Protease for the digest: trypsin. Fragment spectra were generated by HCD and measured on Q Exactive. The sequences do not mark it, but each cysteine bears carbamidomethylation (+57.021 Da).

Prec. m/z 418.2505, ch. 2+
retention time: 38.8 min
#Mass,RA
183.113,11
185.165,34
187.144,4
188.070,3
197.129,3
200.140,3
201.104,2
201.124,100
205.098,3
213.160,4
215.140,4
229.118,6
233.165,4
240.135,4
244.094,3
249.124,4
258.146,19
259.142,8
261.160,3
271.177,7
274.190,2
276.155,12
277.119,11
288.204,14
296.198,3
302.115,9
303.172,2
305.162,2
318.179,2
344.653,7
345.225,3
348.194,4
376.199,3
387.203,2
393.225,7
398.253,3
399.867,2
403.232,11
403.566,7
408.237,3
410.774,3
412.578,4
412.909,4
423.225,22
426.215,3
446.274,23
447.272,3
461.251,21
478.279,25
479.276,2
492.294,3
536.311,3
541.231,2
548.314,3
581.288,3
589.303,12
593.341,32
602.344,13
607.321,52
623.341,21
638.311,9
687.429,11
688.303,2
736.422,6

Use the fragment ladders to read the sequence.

The 2+ precursor at m/z 418.2505 corresponds to a neutral mass of 834.486 Da.

y series read C-terminus first; origin at water plus a proton (19.018):
y? 276.155: +257.137 = tentatively E + K, or R + T, order unknown
y? 423.225: +147.070 = F
y? 536.311: +113.086 = L/I
y? 623.341: +87.030 = S
y? 736.422: +113.081 = L/I
Difference between MH+ and the last y ion: 99.07 = V

From these steps alone: VLSLF[257.137 Da]. L is written for L/I.

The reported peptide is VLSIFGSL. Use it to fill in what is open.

GSL accounts for the 257.137 gap (calc. 257.138).
Peptide mass: 834.485 Da (calculated).

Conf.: almost certain, 99%
Assignments:
276.155 y3
423.225 y4
536.311 y5
623.341 y6
736.422 y7
213.160 b2
201.124 y2-H2O
258.146 y3-H2O
185.165 a2
318.179 int IFG
348.194 int SIF